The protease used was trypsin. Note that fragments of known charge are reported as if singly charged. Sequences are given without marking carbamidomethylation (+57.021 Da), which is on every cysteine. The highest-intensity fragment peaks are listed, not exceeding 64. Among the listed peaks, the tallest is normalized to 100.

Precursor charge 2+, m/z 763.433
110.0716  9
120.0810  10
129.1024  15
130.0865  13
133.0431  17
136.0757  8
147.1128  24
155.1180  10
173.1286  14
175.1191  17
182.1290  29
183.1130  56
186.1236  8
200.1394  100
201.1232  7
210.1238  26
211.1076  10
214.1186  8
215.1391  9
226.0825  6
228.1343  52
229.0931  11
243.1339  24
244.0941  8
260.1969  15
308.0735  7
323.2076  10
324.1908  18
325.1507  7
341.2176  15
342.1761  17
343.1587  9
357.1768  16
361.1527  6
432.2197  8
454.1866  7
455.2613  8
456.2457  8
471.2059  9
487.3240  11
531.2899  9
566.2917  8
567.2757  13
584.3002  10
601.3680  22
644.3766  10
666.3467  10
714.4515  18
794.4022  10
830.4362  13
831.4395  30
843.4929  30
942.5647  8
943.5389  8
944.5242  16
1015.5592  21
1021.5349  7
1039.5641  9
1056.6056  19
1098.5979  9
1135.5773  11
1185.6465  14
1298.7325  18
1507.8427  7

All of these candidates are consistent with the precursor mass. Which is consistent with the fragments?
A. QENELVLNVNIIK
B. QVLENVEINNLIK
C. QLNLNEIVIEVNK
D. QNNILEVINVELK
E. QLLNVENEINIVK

B fits best. Matching b and y ions: 3 for A, 13 for B, 2 for C, 3 for D and 1 for E.

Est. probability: 0.99
Interpreted peaks: y(1) (147.1128), y(2) (260.1969), y(4) (487.3240), y(5) (601.3680), y(6) (714.4515), y(7) (843.4929), y(8) (942.5647), y(9) (1056.6056), y(10) (1185.6465), y(11) (1298.7325), b(2) (228.1343), b(3) (341.2176), b(5) (584.3002), y(1)-H2O (129.1024), y(1)-NH3 (130.0865), b(2)-H2O (210.1238), b(2)-NH3 (211.1076), b(3)-H2O (323.2076), b(3)-NH3 (324.1908), b(5)-H2O (566.2917), b(5)-NH3 (567.2757), b(6)-NH3 (666.3467), b(7)-H2O (794.4022), b(9)-H2O (1021.5349), b(10)-H2O (1135.5773), a(2) (200.1394), int NV-CO (186.1236), int NV (214.1186), int LE-CO (215.1391), int EN-H2O (226.0825), int NN (229.0931), int LE (243.1339), int EN (244.0941), int ENV-H2O (325.1507), int INN (342.1761), int ENV (343.1587), int LEN (357.1768), int INNL (455.2613), int VLEN (456.2457)